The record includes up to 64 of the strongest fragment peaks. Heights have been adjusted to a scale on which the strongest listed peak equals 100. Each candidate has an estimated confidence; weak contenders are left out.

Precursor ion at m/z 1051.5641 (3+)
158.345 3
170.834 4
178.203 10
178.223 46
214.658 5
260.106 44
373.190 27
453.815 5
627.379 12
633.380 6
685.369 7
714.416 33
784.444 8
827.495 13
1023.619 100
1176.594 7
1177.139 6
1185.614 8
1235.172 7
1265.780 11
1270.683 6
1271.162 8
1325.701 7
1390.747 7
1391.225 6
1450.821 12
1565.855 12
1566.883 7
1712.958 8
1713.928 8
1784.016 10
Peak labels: y5 627.379 | y6 +S 714.416 | y7 +I 827.495 | y9 +PV 1023.619 | y10++ +K[GG] 633.380 | y12 +NA 1450.821 | y13 +D 1565.855 | y14 +F 1712.958 | y24++ 1390.747 | b2 +MQ 260.106 | b3 +I 373.190 | b6 +LQA 685.369 | b7 +V 784.444 | y20-NH3++ 1176.594 | y23-NH3++ 1325.701
Match: MQILQAVQTNELAFDNAK[GG]PVISPLELR
Estimated probability: 90%
Other possibilities: none in contention
Modifications: a diglycine remnant of ubiquitin on K18
Theoretical neutral mass: 3151.6700 Da
Error: +0.2 ppm
Intensity explained: 67%
Bonds covered: 12 of 26
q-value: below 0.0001
Source protein: Serine/threonine-protein kinase N2 (PKN2, Q16513)
Taxon: Homo sapiens
Neutral mass: 3151.670 Da
Order not fixed by the main ion series: M1-Q2, L4-A6, Q8-A13, N16-A17, P19-V20, P23-R27

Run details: Organism: Homo sapiens. Sample details: strain: HEK293T; material: cells; genotype: mysterin RING finger mutant (H4014N) overexpression; extract: K-ε-GG ubiquitin remnant peptide enrichment. enzyme=trypsin. MS instrument: Orbitrap Fusion Lumos | fragmentation: HCD.